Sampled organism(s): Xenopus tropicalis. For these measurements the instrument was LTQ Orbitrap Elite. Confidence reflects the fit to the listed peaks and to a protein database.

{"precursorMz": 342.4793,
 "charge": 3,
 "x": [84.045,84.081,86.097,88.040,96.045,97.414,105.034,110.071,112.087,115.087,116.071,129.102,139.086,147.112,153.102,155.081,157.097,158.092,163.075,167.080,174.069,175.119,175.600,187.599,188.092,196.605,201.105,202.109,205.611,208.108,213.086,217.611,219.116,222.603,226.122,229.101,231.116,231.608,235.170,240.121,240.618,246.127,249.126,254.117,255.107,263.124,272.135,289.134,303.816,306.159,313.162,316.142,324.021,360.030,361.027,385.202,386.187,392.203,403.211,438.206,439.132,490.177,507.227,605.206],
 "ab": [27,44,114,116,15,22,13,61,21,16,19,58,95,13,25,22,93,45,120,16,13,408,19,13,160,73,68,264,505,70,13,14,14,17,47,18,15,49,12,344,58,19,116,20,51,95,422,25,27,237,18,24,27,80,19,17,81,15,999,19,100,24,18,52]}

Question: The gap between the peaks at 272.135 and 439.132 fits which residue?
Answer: The gap comes to 166.997. The residue that fits is serine (S) with phosphorylation, residue mass 166.998.

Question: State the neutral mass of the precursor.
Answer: Multiplying (m/z − 1.00728) by 3 gives a neutral mass of 1024.416 Da.

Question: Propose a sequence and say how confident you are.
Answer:
#1 DRS(ph)PSPMR: 85%
#2 DRSPS(ph)PMR: 10%
The doubt is over which residue is modified.

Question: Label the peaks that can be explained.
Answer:
403.211,y_3
272.135,b_2
175.119,y_1
202.109,y_3++
306.159,y_2
88.040,a_1
439.132,b_3
263.124,b_5-H3PO4++
386.187,y_3-NH3
201.105,int PM-CO
605.206,b_5-H2O
255.107,b_2-NH3
158.092,y_1-NH3
289.134,y_2-NH3
112.087,imm(R-NH3)
438.206,b_4-H3PO4
229.101,int PM
385.202,y_3-H2O

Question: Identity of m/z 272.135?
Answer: Assignment for m/z 272.135: b_2, i.e. the first 2 residues (DR), charge 1+.